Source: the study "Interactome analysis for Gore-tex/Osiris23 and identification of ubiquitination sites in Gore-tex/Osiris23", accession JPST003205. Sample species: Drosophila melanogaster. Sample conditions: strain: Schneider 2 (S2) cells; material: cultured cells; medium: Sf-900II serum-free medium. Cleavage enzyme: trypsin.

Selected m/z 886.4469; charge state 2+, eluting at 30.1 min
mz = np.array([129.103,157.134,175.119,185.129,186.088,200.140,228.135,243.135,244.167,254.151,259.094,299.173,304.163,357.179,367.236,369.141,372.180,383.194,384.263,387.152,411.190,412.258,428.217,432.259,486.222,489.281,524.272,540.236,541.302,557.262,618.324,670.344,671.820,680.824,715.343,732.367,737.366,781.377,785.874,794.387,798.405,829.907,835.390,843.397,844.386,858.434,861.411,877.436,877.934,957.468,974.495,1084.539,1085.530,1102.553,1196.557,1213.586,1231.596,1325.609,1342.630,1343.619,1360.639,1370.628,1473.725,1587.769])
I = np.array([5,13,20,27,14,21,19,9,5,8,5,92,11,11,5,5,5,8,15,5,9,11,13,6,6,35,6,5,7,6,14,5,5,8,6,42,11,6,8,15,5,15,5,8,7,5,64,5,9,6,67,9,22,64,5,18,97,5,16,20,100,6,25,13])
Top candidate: IANLEEQLENEGKER (prob. 99%)
Backbone bonds with an ion: 14 of 14 | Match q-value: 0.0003 | Taxon: Drosophila melanogaster | Measured neutral mass: 1770.879 Da | Order taken from the database: none
Identified fragments: 157.134 -> a2 | 175.119 -> y1 | 185.129 -> b2 | 186.088 -> internal AN | 200.140 -> internal NL-28 | 228.135 -> internal NL | 243.135 -> internal LE | 259.094 -> internal EE | 299.173 -> b3 | 304.163 -> y2 | 357.179 -> internal NLE | 369.141 -> internal EEQ-18 | 372.180 -> internal LEE | 384.263 -> a4 | 387.152 -> internal EEQ | 412.258 -> b4 | 428.217 -> internal ANLE | 432.259 -> y3 | 486.222 -> internal NLEE | 489.281 -> y4 | 524.272 -> b5-17 | 541.302 -> b5 | 618.324 -> y5 | 670.344 -> b6 | 671.820 -> y11-18^2 | 680.824 -> y11^2 | 715.343 -> y6-17 | 732.367 -> y6 | 737.366 -> y12^2 | 781.377 -> b7-17 | 785.874 -> y13-17^2 | 794.387 -> y13^2 | 798.405 -> b7 | 829.907 -> y14^2 | 843.397 -> y7-18 | 844.386 -> y7-17 | 861.411 -> y7 | 877.436 -> prec-18^2 | 877.934 -> prec-17^2 | 957.468 -> y8-17 | 974.495 -> y8 | 1084.539 -> y9-18 | 1085.530 -> y9-17 | 1102.553 -> y9 | 1213.586 -> y10-18 | 1231.596 -> y10 | 1342.630 -> y11-18 | 1343.619 -> y11-17 | 1360.639 -> y11 | 1473.725 -> y12 | 1587.769 -> y13